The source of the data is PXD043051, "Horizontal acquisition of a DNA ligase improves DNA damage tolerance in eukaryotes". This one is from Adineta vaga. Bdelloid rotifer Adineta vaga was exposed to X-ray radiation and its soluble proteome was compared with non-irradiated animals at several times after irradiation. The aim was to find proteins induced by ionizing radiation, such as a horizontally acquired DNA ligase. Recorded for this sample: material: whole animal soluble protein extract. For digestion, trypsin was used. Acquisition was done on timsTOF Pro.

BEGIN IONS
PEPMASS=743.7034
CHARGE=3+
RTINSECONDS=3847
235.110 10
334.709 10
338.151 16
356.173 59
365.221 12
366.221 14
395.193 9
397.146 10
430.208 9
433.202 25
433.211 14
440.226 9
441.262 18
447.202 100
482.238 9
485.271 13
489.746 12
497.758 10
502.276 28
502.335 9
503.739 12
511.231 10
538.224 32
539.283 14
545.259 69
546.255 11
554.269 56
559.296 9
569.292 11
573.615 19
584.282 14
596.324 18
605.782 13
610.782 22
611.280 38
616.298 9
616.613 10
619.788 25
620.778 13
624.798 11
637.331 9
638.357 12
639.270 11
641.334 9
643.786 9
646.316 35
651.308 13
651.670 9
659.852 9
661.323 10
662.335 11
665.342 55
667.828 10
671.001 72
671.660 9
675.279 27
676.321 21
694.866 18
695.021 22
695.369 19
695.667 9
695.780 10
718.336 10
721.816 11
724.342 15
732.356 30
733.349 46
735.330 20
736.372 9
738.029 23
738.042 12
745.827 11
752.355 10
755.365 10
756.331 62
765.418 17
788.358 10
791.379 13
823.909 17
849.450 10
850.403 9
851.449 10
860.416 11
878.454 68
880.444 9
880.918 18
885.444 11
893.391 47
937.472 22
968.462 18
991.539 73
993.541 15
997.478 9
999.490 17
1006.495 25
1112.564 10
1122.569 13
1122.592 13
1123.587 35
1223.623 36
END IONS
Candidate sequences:
1. FAHIDGDHLTMLNVYHAFK [secure]
Modified residues: none | Elemental formula: C103H149N27O27S | Mass error: +2.1 ppm | Intensity explained: 50% | Backbone bonds with an ion: 15 of 18 | Neutral mass: 2228.088 Da
Fragment matches:
* 356.173 = b3
* 365.221 = y3
* 447.202 = b8^2
* 502.276 = y4
* 503.739 = b9^2
* 545.259 = b10-H2O^2
* 554.269 = b10^2
* 584.282 = b5
* 610.782 = b11-H2O^2
* 619.788 = b11^2
* 659.852 = y11-H2O^2
* 665.342 = y5
* 671.001 = y17^3
* 676.321 = b12^2
* 724.342 = b13-H2O^2
* 733.349 = b13^2
* 738.029 = precursor-NH3^3
* 756.331 = b7
* 878.454 = y7
* 880.918 = y15^2
* 893.391 = b8
* 937.472 = y16^2
* 968.462 = b17^2
* 991.539 = y8
* 997.478 = y17-NH3^2
* 1122.569 = y9
* 1223.623 = y10